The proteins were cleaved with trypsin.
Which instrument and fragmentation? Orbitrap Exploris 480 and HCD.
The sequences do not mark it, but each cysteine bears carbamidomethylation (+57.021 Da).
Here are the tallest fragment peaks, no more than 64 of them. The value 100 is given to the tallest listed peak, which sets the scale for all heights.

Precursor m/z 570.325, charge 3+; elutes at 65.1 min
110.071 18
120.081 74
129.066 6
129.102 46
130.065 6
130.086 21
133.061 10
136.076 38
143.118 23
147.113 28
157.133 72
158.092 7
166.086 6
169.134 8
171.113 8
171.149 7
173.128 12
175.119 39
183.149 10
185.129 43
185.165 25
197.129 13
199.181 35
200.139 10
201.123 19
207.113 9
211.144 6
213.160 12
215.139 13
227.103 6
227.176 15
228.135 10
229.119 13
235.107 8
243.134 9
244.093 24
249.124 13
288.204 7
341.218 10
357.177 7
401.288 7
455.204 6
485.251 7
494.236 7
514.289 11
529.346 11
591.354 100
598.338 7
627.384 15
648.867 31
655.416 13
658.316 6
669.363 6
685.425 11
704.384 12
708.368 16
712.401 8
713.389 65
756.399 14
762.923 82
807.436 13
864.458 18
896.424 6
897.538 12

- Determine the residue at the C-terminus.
  Arginine, R.

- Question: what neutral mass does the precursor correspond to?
  Subtract 1.00728 from the m/z and multiply the result by 3: 1707.953 Da.

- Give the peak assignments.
  y1	175.119
y2	288.204
y3	401.288
y10²⁺	591.354
y11²⁺	648.867
y12²⁺	713.389
y13²⁺	762.923
b2	185.129
y1-NH3	158.092
y12-H2O²⁺	704.384
a2	157.133

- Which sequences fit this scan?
  ALVEDGPLRVEELIR (99%)

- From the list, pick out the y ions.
  y1, y2, y3, y10, y11, y12 and y13.

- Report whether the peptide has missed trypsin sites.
  1, namely after R9.